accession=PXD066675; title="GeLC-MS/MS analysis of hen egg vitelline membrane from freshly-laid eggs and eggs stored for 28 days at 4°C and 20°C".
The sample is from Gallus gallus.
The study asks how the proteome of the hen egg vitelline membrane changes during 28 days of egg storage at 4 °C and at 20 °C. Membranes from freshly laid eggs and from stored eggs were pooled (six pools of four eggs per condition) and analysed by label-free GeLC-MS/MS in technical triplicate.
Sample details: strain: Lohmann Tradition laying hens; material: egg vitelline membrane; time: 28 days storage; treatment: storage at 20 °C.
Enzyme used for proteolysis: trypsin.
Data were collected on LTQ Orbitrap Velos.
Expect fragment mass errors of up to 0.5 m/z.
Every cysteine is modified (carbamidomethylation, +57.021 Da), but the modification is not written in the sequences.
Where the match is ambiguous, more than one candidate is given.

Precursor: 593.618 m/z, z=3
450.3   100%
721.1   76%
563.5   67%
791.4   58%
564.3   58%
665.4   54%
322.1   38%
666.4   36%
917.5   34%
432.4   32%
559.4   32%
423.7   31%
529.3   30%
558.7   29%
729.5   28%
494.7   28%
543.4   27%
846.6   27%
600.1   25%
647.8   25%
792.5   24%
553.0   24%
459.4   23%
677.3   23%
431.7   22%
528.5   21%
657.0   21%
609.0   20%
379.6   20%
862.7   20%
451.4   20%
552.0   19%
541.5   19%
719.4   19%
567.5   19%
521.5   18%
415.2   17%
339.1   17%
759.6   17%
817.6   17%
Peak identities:
322.1: y2
450.3: y3
563.5: y4
677.3: y5
791.4: y6
862.7: y7
423.7: b9++
917.5: b10
459.4: b10++
494.7: b11++
552.0: b12++
609.0: b13++
665.4: b14++
729.5: b15++
451.4: y3 13C
792.5: y6 13C
Top hit: KSQGGGDDTAANNIQFR
Confidence: 0.90
PTMs: none | Calculated monoisotopic mass: 1777.8343 Da | Share of listed intensity explained: 48% | Backbone bonds with an ion: 7 of 16 | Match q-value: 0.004 | Taxon: Gallus gallus | Peptide ends: one end was not made by the enzyme